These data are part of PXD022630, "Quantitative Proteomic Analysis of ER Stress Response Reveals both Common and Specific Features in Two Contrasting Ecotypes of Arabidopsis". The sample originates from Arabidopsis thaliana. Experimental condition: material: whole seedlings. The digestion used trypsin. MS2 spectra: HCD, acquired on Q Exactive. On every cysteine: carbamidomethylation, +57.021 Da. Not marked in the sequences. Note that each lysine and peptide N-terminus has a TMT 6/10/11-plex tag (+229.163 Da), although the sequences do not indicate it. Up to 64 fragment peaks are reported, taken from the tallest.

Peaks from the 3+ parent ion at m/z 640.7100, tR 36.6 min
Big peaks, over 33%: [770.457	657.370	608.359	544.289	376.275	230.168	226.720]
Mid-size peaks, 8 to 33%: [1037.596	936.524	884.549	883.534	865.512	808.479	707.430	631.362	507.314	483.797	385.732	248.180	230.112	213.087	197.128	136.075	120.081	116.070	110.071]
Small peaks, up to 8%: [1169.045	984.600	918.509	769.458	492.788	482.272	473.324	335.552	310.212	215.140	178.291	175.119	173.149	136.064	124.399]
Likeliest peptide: QADLILTAGTVTMK
ID confidence: firm, 99%
Modifications: only the fixed ones
Precursor mass error: -4.5 ppm
Cleavages seen: 11 of 13
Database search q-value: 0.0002
Source protein: NAD(P)H-quinone oxidoreductase subunit K, chloroplastic (ndhK, P56756)
Measured neutral mass: 1919.108 Da
Peak assignments:
mz,ion
197.128,internal-LT-18
215.140,internal-LT
230.112,internal-TAG
230.168,intact tag
376.275,y1
507.314,y2
544.289,b3
608.359,y3
657.370,b4
707.430,y4
770.457,b5
808.479,y5
865.512,y6
883.534,b6
884.549,b6 M+1
918.509,y7-18
936.524,y7
984.600,b7
1037.596,y8